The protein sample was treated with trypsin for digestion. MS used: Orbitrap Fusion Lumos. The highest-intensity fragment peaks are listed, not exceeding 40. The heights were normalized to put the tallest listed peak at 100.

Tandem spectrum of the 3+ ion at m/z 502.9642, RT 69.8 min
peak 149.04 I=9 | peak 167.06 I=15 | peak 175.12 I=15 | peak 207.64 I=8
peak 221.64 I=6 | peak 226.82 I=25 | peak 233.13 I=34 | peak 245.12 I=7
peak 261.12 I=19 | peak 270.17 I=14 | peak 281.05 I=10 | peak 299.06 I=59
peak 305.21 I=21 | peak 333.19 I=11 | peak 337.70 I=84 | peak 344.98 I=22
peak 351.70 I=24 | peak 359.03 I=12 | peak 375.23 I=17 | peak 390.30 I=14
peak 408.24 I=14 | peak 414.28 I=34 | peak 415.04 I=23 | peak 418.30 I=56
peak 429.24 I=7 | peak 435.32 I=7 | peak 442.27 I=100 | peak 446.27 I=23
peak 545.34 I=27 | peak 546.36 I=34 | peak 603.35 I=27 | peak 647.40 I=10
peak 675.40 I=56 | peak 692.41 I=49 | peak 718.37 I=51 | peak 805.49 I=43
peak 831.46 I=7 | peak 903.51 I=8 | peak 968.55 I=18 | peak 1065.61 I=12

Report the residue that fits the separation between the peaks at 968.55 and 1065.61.
The residue mass of proline (P) is 97.05, which matches the gap of 97.06.

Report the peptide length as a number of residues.
Number of residues: 10.

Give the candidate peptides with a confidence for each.
- (+304.21)-HPYLFVIGTR | 99%

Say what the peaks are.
{"175.12": "y1", "221.64": "b1²⁺", "233.13": "PY-CO internal", "261.12": "PY internal", "270.17": "b2²⁺", "305.21": "intact tag", "333.19": "y3", "337.70": "y6-H2O²⁺", "351.70": "b3²⁺", "408.24": "b4²⁺", "414.28": "a1", "429.24": "y4-NH3", "442.27": "b1", "446.27": "y4", "545.34": "y5", "692.41": "y6", "805.49": "y7", "968.55": "y8", "1065.61": "y9"}
Probable co-eluting peptide: (+304.21)-IQEIDVELSR, charge 3, m/z 502.62; its peaks: y3 375.23, b2 546.36, y5 603.35, b3 675.40, y6 718.37, y7 831.46, b5 903.51